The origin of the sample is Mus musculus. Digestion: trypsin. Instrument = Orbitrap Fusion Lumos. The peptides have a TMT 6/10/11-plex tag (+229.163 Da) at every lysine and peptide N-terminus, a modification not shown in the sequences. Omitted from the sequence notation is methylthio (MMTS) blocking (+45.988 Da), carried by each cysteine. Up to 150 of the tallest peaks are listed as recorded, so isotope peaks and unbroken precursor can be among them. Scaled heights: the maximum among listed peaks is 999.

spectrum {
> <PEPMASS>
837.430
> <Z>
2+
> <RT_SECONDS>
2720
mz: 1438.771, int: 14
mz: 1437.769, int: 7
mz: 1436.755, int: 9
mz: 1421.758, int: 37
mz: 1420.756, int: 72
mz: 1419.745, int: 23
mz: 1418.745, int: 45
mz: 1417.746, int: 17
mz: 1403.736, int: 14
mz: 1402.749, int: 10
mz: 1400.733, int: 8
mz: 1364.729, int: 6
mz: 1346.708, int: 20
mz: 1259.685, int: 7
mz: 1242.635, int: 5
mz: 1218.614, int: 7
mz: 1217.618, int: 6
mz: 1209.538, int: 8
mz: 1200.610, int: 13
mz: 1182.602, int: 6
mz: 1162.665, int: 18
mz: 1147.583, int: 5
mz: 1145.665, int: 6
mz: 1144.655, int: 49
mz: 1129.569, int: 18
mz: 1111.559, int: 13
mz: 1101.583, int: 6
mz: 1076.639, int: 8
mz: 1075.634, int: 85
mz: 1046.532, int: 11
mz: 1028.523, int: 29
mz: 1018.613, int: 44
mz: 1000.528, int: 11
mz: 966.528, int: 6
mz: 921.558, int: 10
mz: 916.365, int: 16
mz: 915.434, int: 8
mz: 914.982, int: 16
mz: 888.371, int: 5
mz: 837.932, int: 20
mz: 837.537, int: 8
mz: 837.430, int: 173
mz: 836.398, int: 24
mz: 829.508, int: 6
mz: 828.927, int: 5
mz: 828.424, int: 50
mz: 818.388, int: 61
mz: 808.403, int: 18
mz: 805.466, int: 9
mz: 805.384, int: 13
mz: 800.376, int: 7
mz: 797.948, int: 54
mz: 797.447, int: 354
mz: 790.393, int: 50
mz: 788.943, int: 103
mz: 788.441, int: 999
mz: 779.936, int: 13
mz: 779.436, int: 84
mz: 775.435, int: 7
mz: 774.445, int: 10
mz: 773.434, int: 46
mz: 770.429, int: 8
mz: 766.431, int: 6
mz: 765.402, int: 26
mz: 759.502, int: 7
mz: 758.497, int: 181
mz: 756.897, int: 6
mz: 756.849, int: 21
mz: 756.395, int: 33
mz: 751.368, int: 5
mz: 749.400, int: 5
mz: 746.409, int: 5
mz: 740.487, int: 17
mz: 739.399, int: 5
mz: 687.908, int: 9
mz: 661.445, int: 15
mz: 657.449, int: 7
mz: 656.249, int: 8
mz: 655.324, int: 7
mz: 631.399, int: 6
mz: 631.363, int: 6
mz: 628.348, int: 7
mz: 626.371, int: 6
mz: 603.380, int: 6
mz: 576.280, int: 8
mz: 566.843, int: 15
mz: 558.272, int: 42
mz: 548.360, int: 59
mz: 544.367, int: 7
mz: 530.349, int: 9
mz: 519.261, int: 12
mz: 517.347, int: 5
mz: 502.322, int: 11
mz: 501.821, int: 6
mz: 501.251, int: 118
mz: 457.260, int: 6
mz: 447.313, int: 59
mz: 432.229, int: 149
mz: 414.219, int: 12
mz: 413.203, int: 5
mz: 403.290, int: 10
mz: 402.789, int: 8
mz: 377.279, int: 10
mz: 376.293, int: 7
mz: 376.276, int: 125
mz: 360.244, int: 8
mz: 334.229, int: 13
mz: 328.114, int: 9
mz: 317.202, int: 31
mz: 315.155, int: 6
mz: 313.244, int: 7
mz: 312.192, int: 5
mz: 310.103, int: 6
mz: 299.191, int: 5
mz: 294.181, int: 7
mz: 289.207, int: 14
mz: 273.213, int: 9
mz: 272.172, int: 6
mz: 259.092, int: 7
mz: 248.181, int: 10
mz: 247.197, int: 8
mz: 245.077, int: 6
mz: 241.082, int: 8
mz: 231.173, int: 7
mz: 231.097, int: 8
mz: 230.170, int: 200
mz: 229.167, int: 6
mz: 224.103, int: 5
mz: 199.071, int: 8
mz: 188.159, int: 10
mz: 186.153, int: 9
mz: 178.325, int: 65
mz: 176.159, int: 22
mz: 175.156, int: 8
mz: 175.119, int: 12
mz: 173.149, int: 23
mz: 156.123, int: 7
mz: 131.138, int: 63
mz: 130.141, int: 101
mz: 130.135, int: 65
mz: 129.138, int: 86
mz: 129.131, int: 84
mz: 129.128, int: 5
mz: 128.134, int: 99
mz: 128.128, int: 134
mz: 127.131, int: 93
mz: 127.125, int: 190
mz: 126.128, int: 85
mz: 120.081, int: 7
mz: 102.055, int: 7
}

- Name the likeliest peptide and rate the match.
  SDS(ph)GPYPLTAK - 0.99

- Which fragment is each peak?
  126.13 reporter ion; 127.13 reporter ion; 127.13 reporter ion; 128.13 reporter ion; 128.13 reporter ion; 129.13 reporter ion; 129.13 reporter ion; 129.14 reporter ion; 130.14 reporter ion; 130.14 reporter ion; 131.14 reporter ion; 230.17 intact tag; 231.17 intact tag 13C; 289.21 a_1; 294.18 internal-PLT-H2O; 312.19 internal-PLT; 317.20 b_1; 376.28 y_1; 377.28 y_1 13C; 414.22 b_2-H2O; 432.23 b_2; 447.31 y_2; 501.25 b_3-H3PO4; 530.35 y_3-H2O; 548.36 y_3; 558.27 b_4-H3PO4; 655.32 b_5-H3PO4; 656.25 b_4; 661.45 y_4; 740.49 y_5-H2O; 758.50 y_5; 759.50 y_5 13C; 788.44 p-H3PO4++; 788.94 p-H3PO4++ 13C; 818.39 b_6-H3PO4; 828.42 p-H2O++; 828.93 p-H2O++ 13C; 837.43 p++; 837.93 p++ 13C; 888.37 a_6; 915.43 b_7-H3PO4; 916.37 b_6; 921.56 y_6; 1018.61 y_7; 1028.52 b_8-H3PO4; 1075.63 y_8; 1076.64 y_8 13C; 1129.57 b_9-H3PO4; 1144.66 y_9-H3PO4; 1145.67 y_9-H3PO4 13C; 1200.61 b_10-H3PO4; 1209.54 b_9-H2O; 1242.64 y_9; 1259.69 y_10-H3PO4

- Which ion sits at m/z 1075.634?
  m/z 1075.634: y_8, the last 8 residues (GPYPLTAK), charge 1+.

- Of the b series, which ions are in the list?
  b1, b2, b4 and b6.

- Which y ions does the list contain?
  y1, y2, y3, y4, y5, y6, y7, y8 and y9.

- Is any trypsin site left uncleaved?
  No.